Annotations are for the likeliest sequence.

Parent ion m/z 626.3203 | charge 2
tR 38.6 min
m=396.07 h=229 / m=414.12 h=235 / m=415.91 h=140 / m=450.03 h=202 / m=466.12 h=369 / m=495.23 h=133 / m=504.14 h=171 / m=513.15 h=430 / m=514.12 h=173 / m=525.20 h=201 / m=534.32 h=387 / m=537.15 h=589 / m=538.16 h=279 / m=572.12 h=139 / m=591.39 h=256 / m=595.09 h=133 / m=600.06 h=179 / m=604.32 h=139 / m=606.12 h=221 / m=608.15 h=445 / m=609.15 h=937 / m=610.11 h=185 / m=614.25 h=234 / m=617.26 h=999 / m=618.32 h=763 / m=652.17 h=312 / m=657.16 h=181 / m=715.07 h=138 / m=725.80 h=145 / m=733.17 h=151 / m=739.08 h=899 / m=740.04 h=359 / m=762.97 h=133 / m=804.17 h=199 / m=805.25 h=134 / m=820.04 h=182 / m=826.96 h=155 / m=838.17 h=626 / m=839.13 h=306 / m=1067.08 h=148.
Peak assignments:
m/z 396.07: b5-H2O
m/z 414.12: b5
m/z 450.03: y3
m/z 495.23: b6-H2O
m/z 513.15: b6
m/z 514.12: b6 iso1
m/z 534.32: y10++
m/z 537.15: y4
m/z 538.16: y4 iso1
m/z 600.06: b7
m/z 617.26: parent-H2O++
m/z 652.17: y5
m/z 739.08: y6
m/z 740.04: y6 iso1
m/z 838.17: y7
m/z 839.13: y7 iso1
Candidates:
* AIASAVSDSFQR	confident, 99%
Mods: none
Chemical formula: C53H86N16O19
Calculated monoisotopic mass: 1250.6255 Da
Precursor mass error: +0.4 ppm
Explained intensity: 52%
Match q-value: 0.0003

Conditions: Digestion: trypsin. Frag. method: CID. Expect fragment mass errors of up to 0.5 m/z.